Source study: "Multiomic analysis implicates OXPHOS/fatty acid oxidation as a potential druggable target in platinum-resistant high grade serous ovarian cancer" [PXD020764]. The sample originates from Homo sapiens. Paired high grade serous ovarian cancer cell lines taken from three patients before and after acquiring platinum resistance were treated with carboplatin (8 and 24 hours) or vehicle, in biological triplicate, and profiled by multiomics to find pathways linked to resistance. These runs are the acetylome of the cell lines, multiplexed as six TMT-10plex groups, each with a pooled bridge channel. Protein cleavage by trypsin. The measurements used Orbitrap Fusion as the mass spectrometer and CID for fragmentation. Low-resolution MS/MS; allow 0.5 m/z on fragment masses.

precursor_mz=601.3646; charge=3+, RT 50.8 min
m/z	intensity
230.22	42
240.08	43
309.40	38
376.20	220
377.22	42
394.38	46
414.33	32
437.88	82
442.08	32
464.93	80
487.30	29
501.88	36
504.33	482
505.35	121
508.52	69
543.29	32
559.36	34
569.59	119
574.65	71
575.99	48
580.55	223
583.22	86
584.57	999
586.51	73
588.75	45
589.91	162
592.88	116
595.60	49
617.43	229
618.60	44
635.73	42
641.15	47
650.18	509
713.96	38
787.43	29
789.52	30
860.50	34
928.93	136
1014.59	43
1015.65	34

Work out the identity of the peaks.
y1 +K[TMT6plex] (376.20) | y2 +Q (504.33) | y3 +I (617.43) | y3^2+ (309.40) | y4 +K[Acetyl] (787.43) | y4^2+ (394.38) | y5^2+ +S (437.88) | y6^2+ +Q (501.88) | b3 +[TMT6plex]-LVT (543.29) | b6^2+ +EQQ (464.93) | b7^2+ +S (508.52) | b9^2+ +K[Acetyl]I (650.18) | b10^2+ +Q (713.96) | b8-H2O^2+ (584.57) | a2 (414.33) | prec-H2O^3+ (595.60) | y1 M+1 (377.22) | y2 M+1 (505.35) | y3 M+1 (618.60)

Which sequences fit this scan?
[TMT6plex]-LVTEQQSK[Acetyl]IQK[TMT6plex]
Confidence: 99%